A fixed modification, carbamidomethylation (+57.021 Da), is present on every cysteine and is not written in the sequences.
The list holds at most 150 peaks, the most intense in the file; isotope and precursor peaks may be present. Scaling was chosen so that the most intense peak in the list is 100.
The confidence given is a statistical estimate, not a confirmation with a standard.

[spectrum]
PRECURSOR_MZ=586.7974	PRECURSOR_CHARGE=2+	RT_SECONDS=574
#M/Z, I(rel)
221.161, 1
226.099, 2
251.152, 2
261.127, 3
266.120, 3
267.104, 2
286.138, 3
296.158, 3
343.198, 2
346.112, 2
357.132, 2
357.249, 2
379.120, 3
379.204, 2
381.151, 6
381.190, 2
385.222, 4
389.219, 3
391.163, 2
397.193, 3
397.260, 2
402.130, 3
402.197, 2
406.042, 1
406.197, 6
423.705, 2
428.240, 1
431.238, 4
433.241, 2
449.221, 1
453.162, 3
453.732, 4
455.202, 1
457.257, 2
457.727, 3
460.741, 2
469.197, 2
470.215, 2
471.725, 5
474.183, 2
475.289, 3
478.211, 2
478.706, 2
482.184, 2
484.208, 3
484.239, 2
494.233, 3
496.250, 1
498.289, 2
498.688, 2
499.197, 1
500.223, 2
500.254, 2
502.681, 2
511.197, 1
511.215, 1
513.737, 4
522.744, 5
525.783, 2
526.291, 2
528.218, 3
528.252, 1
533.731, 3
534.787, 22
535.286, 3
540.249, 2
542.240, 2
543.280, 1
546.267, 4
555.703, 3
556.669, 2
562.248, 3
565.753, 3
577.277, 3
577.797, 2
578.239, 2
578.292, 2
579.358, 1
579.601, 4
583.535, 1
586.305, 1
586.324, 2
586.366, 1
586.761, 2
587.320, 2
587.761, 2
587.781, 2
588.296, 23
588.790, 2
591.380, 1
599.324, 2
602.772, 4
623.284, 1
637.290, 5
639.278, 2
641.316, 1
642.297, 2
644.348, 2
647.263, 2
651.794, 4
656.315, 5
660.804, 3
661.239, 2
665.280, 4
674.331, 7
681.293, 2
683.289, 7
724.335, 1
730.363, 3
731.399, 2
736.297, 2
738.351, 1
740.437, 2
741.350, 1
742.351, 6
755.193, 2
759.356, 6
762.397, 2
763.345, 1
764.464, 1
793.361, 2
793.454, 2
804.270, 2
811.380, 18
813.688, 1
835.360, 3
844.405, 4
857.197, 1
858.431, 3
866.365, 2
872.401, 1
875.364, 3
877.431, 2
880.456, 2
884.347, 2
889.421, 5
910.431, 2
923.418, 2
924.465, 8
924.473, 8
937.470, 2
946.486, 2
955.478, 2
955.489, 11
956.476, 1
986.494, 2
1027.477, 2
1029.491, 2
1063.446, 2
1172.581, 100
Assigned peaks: y6-H2O++ at 397.193, y6++ at 406.197, y3 at 431.238, y7-H2O++ at 453.732, b8++ at 513.737, y4-H2O at 528.252, y4 at 546.267, prec-H2O++ at 577.797, prec-NH3++ at 578.292, y5-H2O at 656.315, y5 at 674.331, b6-H2O at 724.335, b6 at 742.351, y6-H2O at 793.361, y6 at 811.380, b7-NH3 at 872.401, b7 at 889.421, y7 at 924.465, prec at 1172.581
Peptide: TFIHQDFHK, probability 99%
Modifications: none; Chemical formula: C55H77N15O14; Calculated monoisotopic mass: 1171.5774 Da; Mass error: +2.4 ppm; Share of listed intensity explained: 34%; Backbone bonds with an ion: 7 of 8; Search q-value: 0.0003; Protein's organism: Saccharomyces cerevisiae; Stretches of unproven order: T1-F2

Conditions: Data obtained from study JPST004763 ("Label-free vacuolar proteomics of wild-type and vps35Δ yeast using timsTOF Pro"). Derived from Saccharomyces cerevisiae. The sample: strain: BY4741; material: isolated vacuoles; genotype: vps35 deletion; time: stationary phase. Cleavage enzyme: trypsin. Spectra from timsTOF Pro.